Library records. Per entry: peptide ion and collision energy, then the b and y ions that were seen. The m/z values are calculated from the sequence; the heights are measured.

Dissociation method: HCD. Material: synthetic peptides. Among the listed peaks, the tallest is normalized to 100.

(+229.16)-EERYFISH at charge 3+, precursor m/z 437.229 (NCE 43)
156.077 100 y1+
243.109 20 y2+
322.682 62 b3++
356.193 1 y3+
359.213 24 b1+
404.214 12 b4++
477.748 8 b5++
488.255 22 b2+
644.357 2 b3+
807.420 2 b4+
951.468 2 y7+
954.488 3 b5+

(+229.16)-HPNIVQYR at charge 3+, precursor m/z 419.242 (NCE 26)
175.119 7 y1+
184.118 2 b1++
283.158 3 y4++
289.666 78 b3++
338.182 10 y2+
346.208 25 b4++
367.229 100 b1+
395.742 3 b5++
445.248 45 y7++
459.772 1 b6++
466.241 53 y3+
565.309 63 y4+
578.325 15 b3+
678.393 33 y5+
691.409 6 b4+
790.477 1 b5+
792.436 24 y6+
889.489 2 y7+

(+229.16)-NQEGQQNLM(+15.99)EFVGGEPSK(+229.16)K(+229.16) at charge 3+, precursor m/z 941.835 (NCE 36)
344.213 21 b1+
367.270 4 y2++
376.276 22 y1+
459.313 87 y4++
472.272 25 b2+
523.834 8 y5++
552.345 17 y6++
580.856 44 y7++
601.314 46 b3+
630.390 20 y8++
658.336 19 b4+
703.924 22 y9++
733.534 8 y2+
768.445 11 y10++
786.394 53 b5+
820.566 7 y3+
841.963 3 y11++
914.453 46 b6+
917.618 97 y4+
955.526 2 y13++
1028.496 55 b7+
1046.661 7 y5+
1103.682 23 y6+
1112.096 2 y16++
1141.580 38 b8+
1160.704 100 y7+
1224.615 9 b18++
1259.772 32 y8+
1288.615 5 b9+
1406.841 13 y9+
1417.658 5 b10+
1535.883 9 y10+
1564.726 2 b11+
1663.795 1 b12+
1682.919 2 y11+
1906.880 1 b15+

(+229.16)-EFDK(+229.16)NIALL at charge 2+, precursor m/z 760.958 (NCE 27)
245.186 1 y2+
359.213 6 b1+
489.787 3 b4++
506.281 2 b2+
546.808 6 b5++
603.350 38 b6++
621.308 20 b3+
638.869 81 b7++
695.411 100 b8++
900.608 10 y6+
1015.635 1 y7+
1162.703 2 y8+

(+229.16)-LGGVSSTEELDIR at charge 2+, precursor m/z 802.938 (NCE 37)
175.119 19 y1+
288.203 100 y2+
343.254 11 b1+
400.276 4 b2+
403.230 2 y3+
457.297 7 b3+
516.314 4 y4+
556.366 7 b4+
643.398 5 b5+
645.357 3 y5+
730.430 3 b6+
831.477 2 b7+
960.520 4 b8+
1049.511 2 y9+
1089.562 5 b9+
1202.647 1 b10+
1205.601 1 y11+
1262.622 5 y12+
1317.674 12 b11+
1430.758 1 b12+

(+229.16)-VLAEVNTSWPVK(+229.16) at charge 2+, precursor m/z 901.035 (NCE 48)
329.239 100 b1+
376.276 44 y1+
442.323 56 b2+
475.344 7 y2+
513.360 36 b3+
572.397 24 y3+
642.402 38 b4+
741.471 9 b5+
758.476 2 y4+
855.514 7 b6+
956.561 1 b7+

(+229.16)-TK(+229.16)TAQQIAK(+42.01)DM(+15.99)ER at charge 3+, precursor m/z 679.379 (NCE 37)
175.119 43 y1+
304.162 10 y2+
331.218 8 b1+
344.742 9 b2++
368.668 1 y5++
395.265 20 b3++
430.784 34 b4++
451.197 15 y3+
494.813 54 b5++
558.843 100 b6++
566.224 4 y4+
615.385 44 b7++
650.903 34 b8++
688.476 2 b2+
735.956 9 b9++
736.329 2 y5+
789.523 2 b3+
793.469 23 b10++
807.367 8 y6+
853.459 1 y12++
860.561 4 b4+
920.451 3 y7+
931.508 3 b12++
988.619 5 b5+
1048.509 2 y8+
1116.678 4 b6+
1229.762 2 b7+
1300.799 2 b8+

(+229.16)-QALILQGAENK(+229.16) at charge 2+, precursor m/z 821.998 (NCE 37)
358.229 63 b1+
376.276 23 y1+
429.266 78 b2+
490.319 28 y2+
542.350 100 b3+
619.361 14 y3+
655.434 64 b4+
690.398 10 y4+
747.420 40 y5+
768.518 24 b5+
875.478 20 y6+
896.577 14 b6+
953.598 8 b7+
988.562 30 y7+
1024.635 5 b8+
1101.646 13 y8+
1153.678 5 b9+
1214.731 8 y9+
1267.721 2 b10+
1285.768 10 y10+

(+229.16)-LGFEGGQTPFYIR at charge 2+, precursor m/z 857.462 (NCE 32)
175.119 76 y1+
288.203 11 y2+
343.254 78 b1+
400.276 31 b2+
451.266 9 y3+
547.344 35 b3+
676.387 55 b4+
695.388 33 y5+
733.408 13 b5+
790.430 12 b6+
796.435 15 y6+
918.488 42 b7+
924.494 5 y7+
981.515 12 y8+
1019.536 71 b8+
1038.537 70 y9+
1167.579 34 y10+
1263.657 34 b10+
1314.648 21 y11+
1371.669 100 y12+
1426.720 26 b11+
1539.804 25 b12+

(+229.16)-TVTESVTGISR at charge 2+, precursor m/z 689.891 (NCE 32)
175.119 63 y1+
262.151 9 y2+
331.218 50 b1+
430.286 43 b2+
432.257 14 y4+
531.334 20 b3+
533.304 12 y5+
632.373 21 y6+
660.377 59 b4+
719.405 65 y7+
747.409 64 b5+
846.477 45 b6+
848.447 32 y8+
947.525 35 b7+
949.495 96 y9+
1004.546 100 b8+
1048.563 90 y10+
1117.630 33 b9+
1204.662 43 b10+

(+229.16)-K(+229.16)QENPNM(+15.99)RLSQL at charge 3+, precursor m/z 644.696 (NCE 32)
132.102 4 y1+
260.160 5 y2+
294.218 14 b1++
347.193 4 y3+
358.247 17 b2++
422.768 64 b3++
479.790 100 b4++
487.758 8 y8++
528.316 7 b5++
585.338 36 b6++
587.428 4 b1+
616.378 7 y5+
658.855 6 b7++
836.964 3 b10++
958.572 6 b4+
974.509 9 y8+
1088.552 5 y9+
1217.594 2 y10+

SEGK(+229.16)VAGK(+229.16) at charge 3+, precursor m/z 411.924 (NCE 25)
217.082 24 b2+
274.103 9 b3+
316.184 42 b4++
365.718 9 b5++
376.276 34 y1+
401.237 8 b6++
433.297 100 y2+
480.834 5 y5++
504.334 100 y3+
509.345 64 y6++
573.866 3 y7++
603.403 22 y4+
631.361 26 b4+

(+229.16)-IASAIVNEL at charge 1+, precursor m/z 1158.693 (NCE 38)
343.254 40 b1+
414.291 35 b2+
501.323 65 b3+
572.361 100 b4+
685.445 48 b5+
784.513 12 b6+
898.556 6 b7+
1027.599 2 b8+

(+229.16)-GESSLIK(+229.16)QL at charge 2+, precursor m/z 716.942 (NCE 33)
287.192 12 b1+
416.234 37 b2+
503.266 13 b3+
587.366 85 b7++
590.298 16 b4+
617.418 42 y3+
651.395 100 b8++
703.382 31 b5+
730.502 24 y4+
816.466 39 b6+
843.586 7 y5+
930.619 10 y6+
1146.693 10 y8+